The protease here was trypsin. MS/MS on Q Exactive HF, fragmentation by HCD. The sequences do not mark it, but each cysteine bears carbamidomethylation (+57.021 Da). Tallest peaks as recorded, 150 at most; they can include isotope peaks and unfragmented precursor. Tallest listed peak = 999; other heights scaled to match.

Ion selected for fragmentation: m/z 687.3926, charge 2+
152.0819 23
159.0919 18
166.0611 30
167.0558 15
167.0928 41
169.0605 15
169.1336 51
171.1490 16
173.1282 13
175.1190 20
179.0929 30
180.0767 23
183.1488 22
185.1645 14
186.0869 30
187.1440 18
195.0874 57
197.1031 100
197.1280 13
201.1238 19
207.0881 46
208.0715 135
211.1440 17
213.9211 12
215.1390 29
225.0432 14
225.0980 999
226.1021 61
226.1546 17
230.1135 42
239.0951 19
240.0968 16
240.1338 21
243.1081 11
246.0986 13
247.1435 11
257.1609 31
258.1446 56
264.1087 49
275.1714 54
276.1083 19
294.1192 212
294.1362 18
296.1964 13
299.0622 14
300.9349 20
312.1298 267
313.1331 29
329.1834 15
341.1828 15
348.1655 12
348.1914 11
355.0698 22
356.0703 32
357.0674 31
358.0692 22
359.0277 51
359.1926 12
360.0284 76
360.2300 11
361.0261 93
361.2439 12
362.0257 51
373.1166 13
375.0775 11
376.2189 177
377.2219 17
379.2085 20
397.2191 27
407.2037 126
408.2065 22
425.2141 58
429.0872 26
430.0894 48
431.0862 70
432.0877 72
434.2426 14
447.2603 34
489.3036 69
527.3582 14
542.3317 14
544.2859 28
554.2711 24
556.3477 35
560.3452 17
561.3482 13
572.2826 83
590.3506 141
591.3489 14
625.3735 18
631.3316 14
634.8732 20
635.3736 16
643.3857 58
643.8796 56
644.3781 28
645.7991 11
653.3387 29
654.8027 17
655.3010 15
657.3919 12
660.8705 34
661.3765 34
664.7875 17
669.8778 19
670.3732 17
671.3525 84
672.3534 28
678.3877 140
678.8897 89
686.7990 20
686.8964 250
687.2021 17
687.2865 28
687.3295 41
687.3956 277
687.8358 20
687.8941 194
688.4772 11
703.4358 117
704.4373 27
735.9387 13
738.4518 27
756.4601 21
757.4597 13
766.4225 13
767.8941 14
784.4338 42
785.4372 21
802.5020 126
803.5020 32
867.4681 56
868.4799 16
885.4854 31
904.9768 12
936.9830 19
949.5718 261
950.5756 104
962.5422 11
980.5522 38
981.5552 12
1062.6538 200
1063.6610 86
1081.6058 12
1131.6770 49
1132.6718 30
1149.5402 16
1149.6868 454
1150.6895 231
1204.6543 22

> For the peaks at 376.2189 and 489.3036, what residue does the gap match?
A difference of 113.0847 is observed; it matches leucine or isoleucine (L/I), residue mass 113.0841.

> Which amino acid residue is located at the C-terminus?
K, lysine.

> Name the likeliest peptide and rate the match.
SHSIFVITITQK
Assignment confidence: 0.99

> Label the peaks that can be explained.
225.0980 b2, 1149.6868 y10, 687.3956 precursor^2+, 312.1298 b3, 949.5718 y8, 1150.6895 y10 13C, 294.1192 b3-H2O, 1062.6538 y9, 687.8941 precursor^2+ 13C, 376.2189 y3, 590.3506 y5, 678.3877 precursor-H2O^2+, 802.5020 y7, 407.2037 b4-H2O, 703.4358 y6, 950.5756 y8 13C, 197.1031 a2, 678.8897 precursor-H2O^2+ 13C, 1063.6610 y9 13C, 671.3525 b6, 572.2826 b5, 489.3036 y4, 226.1021 b2 13C, 425.2141 b4, 643.8796 y11^2+, 867.4681 b8-H2O, 258.1446 y2-NH3, 275.1714 y2, 1131.6770 y10-H2O, 207.0881 b2-H2O, 230.1135 int. TQ, 784.4338 b7, 980.5522 b9-H2O, 447.2603 int. SIFV, 803.5020 y7 13C, 885.4854 b8, 257.1609 y2-H2O, 1132.6718 y10-H2O 13C, 313.1331 b3 13C, 215.1390 int. IT, 653.3387 b6-H2O, 644.3781 y11^2+ 13C, 672.3534 b6 13C, 544.2859 a5, 704.4373 y6 13C, 397.2191 a4, 554.2711 b5-H2O, 408.2065 b4-H2O 13C, 785.4372 b7 13C, 634.8732 y11-H2O^2+, 201.1238 int. SI, 187.1440 int. IT-CO, 377.2219 y3 13C, 635.3736 y11-H2O^2+ 13C, 591.3489 y5 13C, 434.2426 b8-H2O^2+, 197.1280 int. IT-H2O, 766.4225 b7-H2O, 173.1282 int. SI-CO, 981.5552 b9-H2O 13C, 1081.6058 b10-H2O, 359.1926 y3-NH3, 348.1914 int. SIF, 360.2300 int. IFV, 247.1435 int. FV

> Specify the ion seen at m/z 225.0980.
mz=225.0980; ion=b2; description=the first 2 residues (SH), charge 1+